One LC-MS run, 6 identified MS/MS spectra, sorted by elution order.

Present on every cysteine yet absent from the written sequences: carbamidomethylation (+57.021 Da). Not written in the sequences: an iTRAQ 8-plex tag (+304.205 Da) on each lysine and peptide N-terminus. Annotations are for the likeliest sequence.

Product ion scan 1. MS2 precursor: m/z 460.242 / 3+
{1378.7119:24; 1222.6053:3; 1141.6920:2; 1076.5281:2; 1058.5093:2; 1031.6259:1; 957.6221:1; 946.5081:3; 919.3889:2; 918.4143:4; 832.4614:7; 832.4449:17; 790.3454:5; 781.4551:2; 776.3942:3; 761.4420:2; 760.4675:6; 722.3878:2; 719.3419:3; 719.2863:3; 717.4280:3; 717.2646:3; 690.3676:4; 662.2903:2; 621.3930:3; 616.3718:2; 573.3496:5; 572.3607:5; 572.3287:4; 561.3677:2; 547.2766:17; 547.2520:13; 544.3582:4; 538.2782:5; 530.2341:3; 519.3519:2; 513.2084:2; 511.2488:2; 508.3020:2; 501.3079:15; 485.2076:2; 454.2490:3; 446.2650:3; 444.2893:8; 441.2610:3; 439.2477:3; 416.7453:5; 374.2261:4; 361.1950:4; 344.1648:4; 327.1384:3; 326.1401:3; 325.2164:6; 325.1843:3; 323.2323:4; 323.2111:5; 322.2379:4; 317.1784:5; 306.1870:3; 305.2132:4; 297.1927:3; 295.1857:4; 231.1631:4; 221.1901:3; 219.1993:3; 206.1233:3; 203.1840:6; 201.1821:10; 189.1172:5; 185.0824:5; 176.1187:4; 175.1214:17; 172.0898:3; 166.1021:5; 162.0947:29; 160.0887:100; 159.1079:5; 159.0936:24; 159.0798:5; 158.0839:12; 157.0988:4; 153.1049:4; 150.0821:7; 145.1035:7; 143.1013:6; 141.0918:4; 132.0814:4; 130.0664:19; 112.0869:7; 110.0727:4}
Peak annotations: 175.1214 is y1; 547.2520 is y4; 662.2903 is y5; 790.3454 is y7; 918.4143 is y9; 231.1631 is b1++; 295.1857 is b3++; 717.4280 is b5; 832.4614 is b6; 538.2782 is b8++; 172.0898 is y3-H2O++; 530.2341 is y4-NH3; 501.3079 is b2-NH3; 561.3677 is a3; 1378.7119 is precursor; 112.0869 is Imm-R-NH3; 159.0936 is Imm-W; 305.2132 is cleaved tag
Possible sequences:
* RGAAGDWGER - near certain
Chemical formula: C51[13C]7H91N20[15N]O18
Bonds covered: 6 of 9
Protein match: Nucleolar and coiled-body phosphoprotein 1 (Nolc1, E9Q5C9)
Observed mass: 1377.704 Da

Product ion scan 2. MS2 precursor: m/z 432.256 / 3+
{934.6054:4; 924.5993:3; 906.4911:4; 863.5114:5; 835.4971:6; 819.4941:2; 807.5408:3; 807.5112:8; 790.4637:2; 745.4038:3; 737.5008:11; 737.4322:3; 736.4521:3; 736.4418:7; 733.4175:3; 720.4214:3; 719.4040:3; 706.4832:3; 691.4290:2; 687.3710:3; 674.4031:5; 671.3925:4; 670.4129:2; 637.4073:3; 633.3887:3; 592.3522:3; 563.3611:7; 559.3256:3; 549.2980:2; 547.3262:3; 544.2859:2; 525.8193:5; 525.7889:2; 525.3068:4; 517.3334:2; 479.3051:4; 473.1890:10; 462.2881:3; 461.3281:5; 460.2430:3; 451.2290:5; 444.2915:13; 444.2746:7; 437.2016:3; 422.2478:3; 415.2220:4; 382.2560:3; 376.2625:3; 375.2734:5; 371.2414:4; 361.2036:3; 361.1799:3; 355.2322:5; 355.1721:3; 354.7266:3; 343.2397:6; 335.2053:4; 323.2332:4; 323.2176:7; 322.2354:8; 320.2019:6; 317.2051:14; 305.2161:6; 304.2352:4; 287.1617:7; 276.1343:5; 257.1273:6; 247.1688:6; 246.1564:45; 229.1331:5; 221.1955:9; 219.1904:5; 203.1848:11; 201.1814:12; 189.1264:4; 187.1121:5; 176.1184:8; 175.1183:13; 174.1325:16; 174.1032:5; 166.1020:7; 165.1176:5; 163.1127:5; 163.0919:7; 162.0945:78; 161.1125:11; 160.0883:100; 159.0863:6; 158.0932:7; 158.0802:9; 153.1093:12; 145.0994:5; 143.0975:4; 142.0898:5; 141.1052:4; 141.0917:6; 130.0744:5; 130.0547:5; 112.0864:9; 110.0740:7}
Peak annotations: 175.1183 is y1; 246.1564 is y2; 361.1799 is y3; 460.2430 is y4; 559.3256 is y5; 187.1121 is y5+++; 687.3710 is y6; 736.4418 is b3; 835.4971 is b4; 525.3068 is b6++; 158.0932 is y1-NH3; 229.1331 is y2-NH3; 719.4040 is b3-NH3; 807.5112 is a4; 112.0864 is Imm-R-NH3
Possible sequences:
* RFQVVDAR - very likely
Chemical formula: C50[13C]7H95N18[15N]O15
Bonds covered: 6 of 7
Protein match: 3-mercaptopyruvate sulfurtransferase (Mpst, Q99J99)
Observed mass: 1293.746 Da

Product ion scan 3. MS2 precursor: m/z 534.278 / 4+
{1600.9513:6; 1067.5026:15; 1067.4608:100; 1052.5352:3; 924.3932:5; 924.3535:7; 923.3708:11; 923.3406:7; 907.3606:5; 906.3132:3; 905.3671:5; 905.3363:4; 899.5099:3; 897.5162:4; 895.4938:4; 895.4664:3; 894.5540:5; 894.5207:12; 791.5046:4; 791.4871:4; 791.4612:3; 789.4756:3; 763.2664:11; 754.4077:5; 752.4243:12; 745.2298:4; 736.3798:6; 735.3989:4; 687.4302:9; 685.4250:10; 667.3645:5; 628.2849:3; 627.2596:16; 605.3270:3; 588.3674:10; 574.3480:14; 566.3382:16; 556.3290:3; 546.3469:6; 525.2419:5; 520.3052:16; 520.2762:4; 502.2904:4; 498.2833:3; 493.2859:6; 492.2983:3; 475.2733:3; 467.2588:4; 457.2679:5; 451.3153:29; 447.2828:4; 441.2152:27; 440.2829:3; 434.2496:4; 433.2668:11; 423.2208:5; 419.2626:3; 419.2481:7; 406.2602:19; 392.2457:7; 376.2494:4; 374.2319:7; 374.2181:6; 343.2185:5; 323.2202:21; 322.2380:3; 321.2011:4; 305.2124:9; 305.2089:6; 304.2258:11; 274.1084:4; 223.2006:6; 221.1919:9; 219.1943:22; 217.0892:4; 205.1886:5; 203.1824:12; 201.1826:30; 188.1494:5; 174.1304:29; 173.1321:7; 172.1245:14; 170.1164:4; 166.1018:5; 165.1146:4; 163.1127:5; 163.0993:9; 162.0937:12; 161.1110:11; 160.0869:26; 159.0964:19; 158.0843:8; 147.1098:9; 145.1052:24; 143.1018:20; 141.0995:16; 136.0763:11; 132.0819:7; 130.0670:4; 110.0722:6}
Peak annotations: 451.3153 is y1; 588.3674 is y2; 685.4250 is y3; 343.2185 is y3++; 1052.5352 is y6; 423.2208 is y8+++; 392.2457 is b1; 520.3052 is b2; 667.3645 is b3; 754.4077 is b4; 502.2904 is b2-H2O; 736.3798 is b4-H2O; 110.0722 is Imm-H; 136.0763 is Imm-Y; 305.2124 is cleaved tag
Possible sequences:
* SQFSLTNGM(ox)YPHK - very likely
Chemical formula: C81[13C]14H148N24[15N]2O27S
Bonds covered: 9 of 12
Protein match: Large ribosomal subunit protein eL6 (Rpl6, P47911)
Observed mass: 2133.083 Da

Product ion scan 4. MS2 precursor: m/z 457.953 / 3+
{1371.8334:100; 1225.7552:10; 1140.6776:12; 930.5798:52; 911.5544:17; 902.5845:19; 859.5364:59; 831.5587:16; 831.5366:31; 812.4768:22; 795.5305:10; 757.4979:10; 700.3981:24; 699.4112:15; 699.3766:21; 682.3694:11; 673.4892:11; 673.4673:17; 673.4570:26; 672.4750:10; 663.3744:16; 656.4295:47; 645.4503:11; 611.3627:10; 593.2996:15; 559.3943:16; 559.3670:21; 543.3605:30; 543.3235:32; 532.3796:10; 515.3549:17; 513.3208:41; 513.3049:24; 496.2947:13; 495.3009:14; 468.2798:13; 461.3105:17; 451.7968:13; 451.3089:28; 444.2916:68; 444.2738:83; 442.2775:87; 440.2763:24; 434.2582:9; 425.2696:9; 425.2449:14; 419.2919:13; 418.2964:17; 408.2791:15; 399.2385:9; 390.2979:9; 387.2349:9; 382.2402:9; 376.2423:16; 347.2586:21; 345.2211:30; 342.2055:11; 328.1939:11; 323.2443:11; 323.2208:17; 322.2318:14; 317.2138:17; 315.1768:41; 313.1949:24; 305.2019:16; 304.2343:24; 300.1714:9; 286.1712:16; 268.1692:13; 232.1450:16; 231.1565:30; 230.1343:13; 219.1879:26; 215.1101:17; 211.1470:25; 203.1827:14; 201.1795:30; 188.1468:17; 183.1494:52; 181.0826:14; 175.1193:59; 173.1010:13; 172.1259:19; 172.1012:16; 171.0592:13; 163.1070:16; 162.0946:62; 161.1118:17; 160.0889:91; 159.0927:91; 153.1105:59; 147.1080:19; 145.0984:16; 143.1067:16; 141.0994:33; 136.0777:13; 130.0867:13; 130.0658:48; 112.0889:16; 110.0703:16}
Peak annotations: 175.1193 is y1; 232.1450 is y2; 345.2211 is y3; 442.2775 is y4; 513.3208 is y5; 812.4768 is y7; 911.5544 is y8; 461.3105 is b1; 231.1565 is b1++; 673.4673 is b3; 859.5364 is b4; 930.5798 is b5; 215.1101 is y2-NH3; 328.1939 is y3-NH3; 425.2449 is y4-NH3; 496.2947 is y5-NH3; 682.3694 is y6-NH3; 543.3605 is b2-NH3; 656.4295 is b3-NH3; 532.3796 is a2; 902.5845 is a5; 399.2385 is internal VIW; 159.0927 is Imm-W
Possible sequences:
* RVIWAPLGR - near certain
Chemical formula: C57[13C]7H106N19[15N]O13
Bonds covered: 8 of 8
Protein match: Rho GTPase-activating protein 22 (Arhgap22, Q8BL80)
Observed mass: 1370.837 Da

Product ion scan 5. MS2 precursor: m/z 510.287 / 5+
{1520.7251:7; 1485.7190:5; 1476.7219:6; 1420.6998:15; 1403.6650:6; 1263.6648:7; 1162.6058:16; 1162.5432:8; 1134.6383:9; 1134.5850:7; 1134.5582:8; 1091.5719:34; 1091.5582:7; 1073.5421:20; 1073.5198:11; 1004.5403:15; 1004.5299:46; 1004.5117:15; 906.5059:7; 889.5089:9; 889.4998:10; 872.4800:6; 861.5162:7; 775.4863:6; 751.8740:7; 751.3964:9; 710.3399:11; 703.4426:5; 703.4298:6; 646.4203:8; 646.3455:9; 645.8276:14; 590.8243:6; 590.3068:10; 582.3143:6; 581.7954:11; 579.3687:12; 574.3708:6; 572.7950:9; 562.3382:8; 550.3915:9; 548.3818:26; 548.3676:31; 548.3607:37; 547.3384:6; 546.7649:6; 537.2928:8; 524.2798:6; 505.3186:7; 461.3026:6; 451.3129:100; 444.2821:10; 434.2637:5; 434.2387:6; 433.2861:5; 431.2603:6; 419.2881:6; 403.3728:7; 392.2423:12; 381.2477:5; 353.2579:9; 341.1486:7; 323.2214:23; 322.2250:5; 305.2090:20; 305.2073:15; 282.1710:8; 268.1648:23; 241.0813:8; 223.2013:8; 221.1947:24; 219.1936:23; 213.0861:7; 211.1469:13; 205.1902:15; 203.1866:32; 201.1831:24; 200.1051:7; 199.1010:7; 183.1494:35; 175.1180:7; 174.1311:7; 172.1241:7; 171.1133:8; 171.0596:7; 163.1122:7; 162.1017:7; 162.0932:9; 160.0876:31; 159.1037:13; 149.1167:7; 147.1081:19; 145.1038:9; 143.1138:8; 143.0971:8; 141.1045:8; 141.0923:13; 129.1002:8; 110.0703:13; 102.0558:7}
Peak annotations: 451.3129 is y1; 548.3676 is y2; 461.3026 is b1; 703.4426 is b3; 889.5089 is b5; 1004.5299 is b6; 1091.5582 is b7; 1162.6058 is b8; 581.7954 is b8++; 645.8276 is b9++; 710.3399 is b10++; 1520.7251 is b11; 872.4800 is b5-NH3; 1073.5421 is b7-H2O; 572.7950 is b8-H2O++; 751.8740 is b11-H2O++; 268.1648 is internal PIG; 381.2477 is internal PIGL; 102.0558 is Imm-E; 305.2090 is cleaved tag
Possible sequences:
* RLEGEDSAQETPIGLVPK - near certain
Chemical formula: C97[13C]14H187N29[15N]2O36
Bonds covered: 11 of 17
Protein match: Phosphoenolpyruvate carboxykinase [GTP], mitochondrial (Pck2, Q8BH04)
Observed mass: 2546.399 Da

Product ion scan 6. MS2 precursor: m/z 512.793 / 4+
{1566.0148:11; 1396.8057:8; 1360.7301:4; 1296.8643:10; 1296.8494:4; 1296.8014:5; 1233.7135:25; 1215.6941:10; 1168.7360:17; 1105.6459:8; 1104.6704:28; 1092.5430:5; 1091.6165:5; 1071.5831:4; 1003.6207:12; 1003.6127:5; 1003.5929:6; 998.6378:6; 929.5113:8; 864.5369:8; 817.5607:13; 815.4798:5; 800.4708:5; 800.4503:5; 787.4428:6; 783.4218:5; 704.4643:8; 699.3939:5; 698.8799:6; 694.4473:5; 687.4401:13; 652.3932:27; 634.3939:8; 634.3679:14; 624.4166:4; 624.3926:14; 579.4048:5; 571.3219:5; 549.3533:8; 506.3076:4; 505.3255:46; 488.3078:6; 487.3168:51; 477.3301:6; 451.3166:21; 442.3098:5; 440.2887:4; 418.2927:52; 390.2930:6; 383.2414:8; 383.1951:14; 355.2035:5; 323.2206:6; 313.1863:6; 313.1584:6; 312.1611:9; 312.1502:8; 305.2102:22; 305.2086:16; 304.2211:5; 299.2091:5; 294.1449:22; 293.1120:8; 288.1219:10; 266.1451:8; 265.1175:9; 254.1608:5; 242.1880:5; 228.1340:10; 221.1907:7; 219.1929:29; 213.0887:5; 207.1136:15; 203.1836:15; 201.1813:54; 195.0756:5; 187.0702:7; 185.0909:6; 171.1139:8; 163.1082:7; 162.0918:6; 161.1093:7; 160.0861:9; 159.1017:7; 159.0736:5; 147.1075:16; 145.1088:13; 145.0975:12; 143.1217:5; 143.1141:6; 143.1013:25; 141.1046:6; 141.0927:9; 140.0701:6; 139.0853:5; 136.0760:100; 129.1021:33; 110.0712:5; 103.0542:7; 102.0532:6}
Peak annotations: 451.3166 is y1; 704.4643 is y3; 817.5607 is y4; 1003.6207 is y6; 1104.6704 is y7; 1233.7135 is y8; 698.8799 is y9++; 418.2927 is b1; 505.3255 is b2; 652.3932 is b3; 687.4401 is y3-NH3; 1215.6941 is y8-H2O; 487.3168 is b2-H2O; 634.3939 is b3-H2O; 477.3301 is a2; 624.3926 is a3; 102.0532 is Imm-E; 136.0760 is Imm-Y; 305.2102 is cleaved tag
Possible sequences:
* LSFYETGEIPRK - near certain
Chemical formula: C80[13C]14H150N22[15N]2O26
Bonds covered: 9 of 11
Protein match: Nucleolar protein 56 (Nop56, Q9D6Z1)
Observed mass: 2047.143 Da

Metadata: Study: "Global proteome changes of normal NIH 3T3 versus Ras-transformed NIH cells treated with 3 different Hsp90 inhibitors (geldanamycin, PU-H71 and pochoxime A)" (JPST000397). Source species: Mus musculus. Recorded for this sample: material: cultured fibroblast cells; time: 24 h treatment; medium: DMEM with 10% fetal bovine serum; mixed in run: normal NIH-3T3 and Ras-transformed NIH-3T3 cells treated with vehicle (DMSO), geldanamycin, PU-H71 or pochoxime A. Proteolytic enzyme: trypsin. Mass spectrometer used: TripleTOF 5600.